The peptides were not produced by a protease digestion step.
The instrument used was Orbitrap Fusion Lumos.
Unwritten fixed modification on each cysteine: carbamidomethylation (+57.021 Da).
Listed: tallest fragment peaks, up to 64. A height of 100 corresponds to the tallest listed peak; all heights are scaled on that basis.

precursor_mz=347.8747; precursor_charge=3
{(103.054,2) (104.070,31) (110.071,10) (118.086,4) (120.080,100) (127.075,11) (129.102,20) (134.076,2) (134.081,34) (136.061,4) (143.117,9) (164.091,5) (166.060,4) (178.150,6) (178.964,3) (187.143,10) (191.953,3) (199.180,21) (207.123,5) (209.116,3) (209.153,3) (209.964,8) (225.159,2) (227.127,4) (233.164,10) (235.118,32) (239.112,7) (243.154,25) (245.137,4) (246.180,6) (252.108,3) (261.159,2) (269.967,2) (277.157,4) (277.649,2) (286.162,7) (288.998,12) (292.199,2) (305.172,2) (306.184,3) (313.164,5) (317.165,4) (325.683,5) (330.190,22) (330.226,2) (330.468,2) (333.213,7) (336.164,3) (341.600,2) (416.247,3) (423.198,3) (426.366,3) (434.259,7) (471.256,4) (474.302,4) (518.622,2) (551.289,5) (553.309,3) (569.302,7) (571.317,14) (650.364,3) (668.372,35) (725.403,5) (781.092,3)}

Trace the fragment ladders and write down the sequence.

A neutral mass of 1040.602 Da follows from the precursor at m/z 347.8747 with charge 3+.

The y series goes from the C-terminus, and its starting value is water plus a proton (19.018):
y1 118.086: +99.068 = V
y2 246.180: +128.094 = K
y3 333.213: +87.033 = S
y4 434.259: +101.046 = T
y5 571.317: +137.058 = H
y6 668.372: +97.055 = P
Beyond the last y ion, up to the whole peptide (MH+): 373.24 = an unresolved gap

The steps fix [373.24 Da]PHTSKV, where a mass stands for residues that they leave open.

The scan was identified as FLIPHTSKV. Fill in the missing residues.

FLI weighs 373.237, for the gap of 373.24.
Calculated mass 1040.602 Da; observed 1040.602 Da.

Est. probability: 99%
Peak assignments:
  110.071 imm H
  118.086 y1
  120.080 imm F
  207.123 internal PH-CO
  233.164 a2
  235.118 internal PH
  239.112 internal HT
  246.180 y2
  261.159 b2
  277.157 y5-H2O++
  277.649 y5-NH3++
  286.162 y5++
  325.683 y6-H2O++
  333.213 y3
  336.164 internal PHT
  416.247 y4-H2O
  423.198 internal PHTS
  434.259 y4
  551.289 internal PHTSK
  553.309 y5-H2O
  571.317 y5
  650.364 y6-H2O
  668.372 y6